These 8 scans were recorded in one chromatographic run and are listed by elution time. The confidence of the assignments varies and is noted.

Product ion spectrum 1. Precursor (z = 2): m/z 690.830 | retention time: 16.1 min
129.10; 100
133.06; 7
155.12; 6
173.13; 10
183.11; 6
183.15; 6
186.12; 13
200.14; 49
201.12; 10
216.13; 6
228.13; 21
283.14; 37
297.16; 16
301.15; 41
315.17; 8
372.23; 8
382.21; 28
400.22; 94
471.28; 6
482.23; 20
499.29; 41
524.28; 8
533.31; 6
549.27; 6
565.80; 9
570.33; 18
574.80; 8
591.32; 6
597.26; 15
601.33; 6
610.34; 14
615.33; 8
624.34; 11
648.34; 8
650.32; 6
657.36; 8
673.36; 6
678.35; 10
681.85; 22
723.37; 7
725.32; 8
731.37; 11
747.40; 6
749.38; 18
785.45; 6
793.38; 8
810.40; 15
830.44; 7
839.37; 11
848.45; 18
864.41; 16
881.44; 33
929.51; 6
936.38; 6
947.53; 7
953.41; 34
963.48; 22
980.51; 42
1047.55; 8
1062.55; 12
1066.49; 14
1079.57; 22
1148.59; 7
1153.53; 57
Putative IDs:
- NISINNQN(deam)GYSR (prob. 99%)
Chemical formula: C56H89N19O22
Protein: Conserved hypothetical archaeal protein (MMP0913, Q6LYS5)
Species: Methanococcus maripaludis
Stretches of unproven order: N1-I2, G9-R12
Fragment matches:
y10+	1153.53
a2+	200.14
y8+	953.41
b2+	228.13
y4+	482.23
b3-H2O+	297.16
y5+	597.26
y9+	1066.49
y7+	839.37
b3+	315.17
b5-H2O+	524.28
y6+	725.32
y8-NH3+	936.38

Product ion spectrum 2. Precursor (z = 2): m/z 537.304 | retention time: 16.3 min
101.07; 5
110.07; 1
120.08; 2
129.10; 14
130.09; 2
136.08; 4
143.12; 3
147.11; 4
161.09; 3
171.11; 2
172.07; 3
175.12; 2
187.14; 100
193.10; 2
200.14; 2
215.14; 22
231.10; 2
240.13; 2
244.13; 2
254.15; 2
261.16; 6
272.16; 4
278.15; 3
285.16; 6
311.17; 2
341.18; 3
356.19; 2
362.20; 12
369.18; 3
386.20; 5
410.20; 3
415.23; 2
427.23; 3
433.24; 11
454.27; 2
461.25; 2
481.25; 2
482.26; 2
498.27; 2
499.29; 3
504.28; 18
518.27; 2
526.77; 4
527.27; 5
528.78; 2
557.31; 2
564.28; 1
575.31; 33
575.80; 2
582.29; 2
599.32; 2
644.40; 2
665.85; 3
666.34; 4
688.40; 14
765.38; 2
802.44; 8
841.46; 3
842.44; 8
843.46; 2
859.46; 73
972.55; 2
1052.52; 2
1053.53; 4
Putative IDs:
- TLGNLAAATNK (prob. 99%)
Chemical formula: C45H80N14O16
Protein: 5,10-methylenetetrahydromethanopterin reductase (mer, Q6M159)
Species: Methanococcus maripaludis
Stretches of unproven order: none
Fragment matches:
a2+	187.14
y9+	859.46
y6+	575.31
b2+	215.14
y5+	504.28
y7+	688.40
y1-H2O+	129.10
y3+	362.20
y4+	433.24
y8+	802.44
y9-NH3+	842.44
y2+	261.16
LGN internal	285.16
b4+	386.20
y1+	147.11
b3+	272.16
LG-CO internal	143.12
b4-NH3+	369.18
GN internal	172.07
b5+	499.29
GNLA internal	356.19
y2-NH3+	244.13
y10+	972.55
b5-NH3+	482.26
LG internal	171.11
y1-NH3+	130.09
b3-H2O+	254.15
y4-H2O+	415.23
p-NH3++	528.78
y6-H2O+	557.31

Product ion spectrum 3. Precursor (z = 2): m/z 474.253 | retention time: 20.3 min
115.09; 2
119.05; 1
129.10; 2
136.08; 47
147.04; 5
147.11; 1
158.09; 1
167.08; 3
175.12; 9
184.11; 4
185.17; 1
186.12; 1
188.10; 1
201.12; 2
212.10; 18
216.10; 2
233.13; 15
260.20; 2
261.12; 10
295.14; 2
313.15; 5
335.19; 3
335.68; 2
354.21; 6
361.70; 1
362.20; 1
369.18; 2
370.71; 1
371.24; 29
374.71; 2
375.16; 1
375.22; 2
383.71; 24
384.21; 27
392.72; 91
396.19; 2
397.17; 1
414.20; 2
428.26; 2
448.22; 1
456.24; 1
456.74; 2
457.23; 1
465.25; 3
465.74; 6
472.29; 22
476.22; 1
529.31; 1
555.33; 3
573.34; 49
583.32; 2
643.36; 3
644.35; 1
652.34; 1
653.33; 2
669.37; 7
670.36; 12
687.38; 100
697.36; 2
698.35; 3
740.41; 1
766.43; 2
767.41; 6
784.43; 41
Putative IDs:
- YPNTTPVR (prob. 99%)
Chemical formula: C42H66N12O13
Protein: Coenzyme F420 hydrogenase subunit alpha (fruA, Q6LXG9)
Species: Methanococcus maripaludis
Stretches of unproven order: P6-V7
Fragment matches:
y6+	687.38
y7++	392.72
y5+	573.34
imm. Y	136.08
y7+	784.43
y3+	371.24
y7-NH3++	384.21
y7-H2O++	383.71
y4+	472.29
PN internal	212.10
a2+	233.13
y6-NH3+	670.36
b2+	261.12
y1+	175.12
y6-H2O+	669.37
p-NH3++	465.74
y7-NH3+	767.41
y3-NH3+	354.21
PNT internal	313.15
PN-CO internal	184.11
y5-H2O+	555.33
y6-H2O++	335.19
p-H2O++	465.25
y6-NH3++	335.68
NT internal	216.10
PNTT internal	414.20
y7-H2O+	766.43
PNT-H2O internal	295.14
b3+	375.16
a4+	448.22
y1-NH3+	158.09
b4+	476.22
NT-CO internal	188.10

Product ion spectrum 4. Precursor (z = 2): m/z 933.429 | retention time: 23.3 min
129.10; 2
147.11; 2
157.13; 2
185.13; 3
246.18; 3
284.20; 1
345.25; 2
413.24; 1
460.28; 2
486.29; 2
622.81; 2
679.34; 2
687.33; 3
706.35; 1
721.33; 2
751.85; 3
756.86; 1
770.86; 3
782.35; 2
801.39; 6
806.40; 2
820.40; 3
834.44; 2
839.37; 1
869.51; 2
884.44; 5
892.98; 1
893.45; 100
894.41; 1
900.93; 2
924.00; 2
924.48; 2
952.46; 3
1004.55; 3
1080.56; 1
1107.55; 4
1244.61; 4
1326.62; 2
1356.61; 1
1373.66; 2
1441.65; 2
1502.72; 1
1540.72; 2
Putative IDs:
- TMEFEEM(ox)HVQTPLEK as its M+1 isotope (prob. 30%)
- TMEFEEMH(ox)VQTPLEK as its M+1 isotope (prob. 10%)
- TM(ox)EFEEMHVQTPLEK as its M+1 isotope (prob. 5%)
The site of the modification is ambiguous.
Fragment matches (first sequence):
y4+	486.29
y1+	147.11
y1-H2O+	129.10
p-CH4SO++	900.93
y9-H2O+	1080.56

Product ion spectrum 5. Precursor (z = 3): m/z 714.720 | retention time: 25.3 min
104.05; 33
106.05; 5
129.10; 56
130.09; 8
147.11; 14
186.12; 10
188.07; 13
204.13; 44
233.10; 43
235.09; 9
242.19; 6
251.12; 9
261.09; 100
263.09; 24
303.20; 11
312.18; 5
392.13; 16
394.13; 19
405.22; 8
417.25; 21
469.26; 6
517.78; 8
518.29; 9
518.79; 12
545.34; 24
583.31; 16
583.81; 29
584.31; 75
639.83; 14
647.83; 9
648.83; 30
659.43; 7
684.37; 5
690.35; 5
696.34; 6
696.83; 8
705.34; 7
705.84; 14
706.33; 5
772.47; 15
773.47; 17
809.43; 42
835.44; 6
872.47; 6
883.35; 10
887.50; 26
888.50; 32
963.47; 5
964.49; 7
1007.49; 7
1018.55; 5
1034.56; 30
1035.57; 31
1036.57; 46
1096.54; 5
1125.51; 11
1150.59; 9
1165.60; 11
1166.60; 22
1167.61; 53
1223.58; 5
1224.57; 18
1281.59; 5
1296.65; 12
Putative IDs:
- VDEKDYIEVLKPASIEHR as its M+1 isotope (prob. 45%)
- IIGDVTSEHKGVLM(ox)ETIVGK (prob. 15%)
Another sequence also explains some of the peaks.
Fragment matches (first sequence):
y7+	809.43
y7++	405.22
y14++	835.44
y8++	469.26
y2+	312.18

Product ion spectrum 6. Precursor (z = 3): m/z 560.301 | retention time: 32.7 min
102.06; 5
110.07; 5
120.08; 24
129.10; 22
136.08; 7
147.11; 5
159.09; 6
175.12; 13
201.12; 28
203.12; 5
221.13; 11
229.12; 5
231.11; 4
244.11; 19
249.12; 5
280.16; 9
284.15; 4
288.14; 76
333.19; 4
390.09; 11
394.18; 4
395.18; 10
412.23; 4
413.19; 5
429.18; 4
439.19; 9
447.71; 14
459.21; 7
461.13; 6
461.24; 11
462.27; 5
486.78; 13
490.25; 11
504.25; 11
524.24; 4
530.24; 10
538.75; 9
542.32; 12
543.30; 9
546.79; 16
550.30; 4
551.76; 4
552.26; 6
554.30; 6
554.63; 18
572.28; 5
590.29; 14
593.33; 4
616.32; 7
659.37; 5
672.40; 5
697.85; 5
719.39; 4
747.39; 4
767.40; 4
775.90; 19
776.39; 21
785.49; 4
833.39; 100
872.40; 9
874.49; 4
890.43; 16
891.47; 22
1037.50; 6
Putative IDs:
- KGVYPPVDILPSLSR + a calcium ion in place of two protons (+37.947 Da) (site open) (prob. 90%)
Protein: A-type ATP synthase subunit B (atpB, Q6LYE6)
Species: Methanococcus maripaludis
Fragment matches:
y14++	775.90
p-NH3+++	554.63
b8++	447.71
y1+	175.12
b9++	504.25
y5++	280.16
b8-NH3++	439.19
y11++	616.32
imm. Y	136.08
p-H2O+++	554.30
y12++	697.85
y6+	672.40
y4+	462.27
y7+	785.49
y13++	747.39

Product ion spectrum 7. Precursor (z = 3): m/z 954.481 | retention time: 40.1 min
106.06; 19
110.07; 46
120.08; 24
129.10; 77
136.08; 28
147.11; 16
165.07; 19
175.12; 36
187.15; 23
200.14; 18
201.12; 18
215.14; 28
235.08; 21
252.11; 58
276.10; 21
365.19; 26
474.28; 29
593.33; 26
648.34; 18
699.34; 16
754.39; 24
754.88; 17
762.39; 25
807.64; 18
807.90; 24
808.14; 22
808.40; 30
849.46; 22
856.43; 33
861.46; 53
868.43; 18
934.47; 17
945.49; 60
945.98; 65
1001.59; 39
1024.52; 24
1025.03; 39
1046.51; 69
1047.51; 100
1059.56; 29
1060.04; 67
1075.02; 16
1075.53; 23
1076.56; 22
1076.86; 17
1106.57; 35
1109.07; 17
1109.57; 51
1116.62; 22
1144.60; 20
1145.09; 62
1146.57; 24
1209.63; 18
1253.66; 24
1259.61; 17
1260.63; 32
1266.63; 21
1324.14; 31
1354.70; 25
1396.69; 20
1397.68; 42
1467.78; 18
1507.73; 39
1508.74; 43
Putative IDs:
- LTDNEAVN(deam)VIFHPGFSTAEVVSDVSGR (prob. 40%)
Fragment matches:
y20++	1060.04
y22++	1145.09
y21++	1109.57
imm. H	110.07
b14+	1508.74
y15+	1507.73
y1+	175.12
y25++	1324.14
b2+	215.14
imm. F	120.08
y15++	754.39
a2+	187.15
y24++	1266.63
y23++	1209.63
b14++	754.88

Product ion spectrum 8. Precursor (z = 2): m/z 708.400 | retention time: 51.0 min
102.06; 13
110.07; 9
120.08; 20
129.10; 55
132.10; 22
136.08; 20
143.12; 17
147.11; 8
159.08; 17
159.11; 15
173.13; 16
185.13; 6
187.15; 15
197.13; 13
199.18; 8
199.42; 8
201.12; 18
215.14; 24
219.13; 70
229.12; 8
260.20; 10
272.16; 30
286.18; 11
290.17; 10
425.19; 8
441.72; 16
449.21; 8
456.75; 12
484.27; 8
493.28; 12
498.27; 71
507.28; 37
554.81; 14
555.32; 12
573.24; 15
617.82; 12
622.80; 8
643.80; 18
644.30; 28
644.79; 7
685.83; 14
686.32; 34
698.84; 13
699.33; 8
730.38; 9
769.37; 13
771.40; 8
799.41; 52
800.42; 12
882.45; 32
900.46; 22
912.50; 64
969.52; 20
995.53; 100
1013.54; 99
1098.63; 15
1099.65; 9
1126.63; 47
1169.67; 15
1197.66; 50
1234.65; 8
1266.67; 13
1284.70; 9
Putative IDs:
- WRDDILLTIASI (prob. 99%)
Chemical formula: C65H106N16O19
Protein: Alanine--tRNA ligase (alaS, P61710)
Species: Methanococcus maripaludis
Stretches of unproven order: W1-D4
Fragment matches:
b8-H2O+	995.53
b8+	1013.54
b8-H2O++	498.27
y2+	219.13
b7+	912.50
b6+	799.41
b10+	1197.66
b9+	1126.63
b8++	507.28
b5+	686.32
y3-H2O+	272.16
LT internal	215.14
y1+	132.10
y2-H2O+	201.12
AS internal	159.08
b4+	573.24
a9+	1098.63
a10+	1169.67
LT-CO internal	187.15
b9-H2O++	554.81
b11-H2O+	1266.67
LT-H2O internal	197.13
b7++	456.75
TIA internal	286.18
y3+	290.17
b11+	1284.70
DI internal	229.12
IA internal	185.13

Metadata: Species in the dataset: Nitratidesulfovibrio vulgaris str. Hildenborough and Methanococcus maripaludis S2. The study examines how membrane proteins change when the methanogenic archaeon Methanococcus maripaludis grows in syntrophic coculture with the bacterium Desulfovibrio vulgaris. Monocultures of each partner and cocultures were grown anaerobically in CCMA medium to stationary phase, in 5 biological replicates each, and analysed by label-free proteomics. Recorded for this sample: treatment: monoculture; material: whole cells; medium: CCMA medium, anaerobic, 37 °C; time: stationary phase. Cleavage enzyme: trypsin. Run on Orbitrap Exploris 480, fragmented with HCD.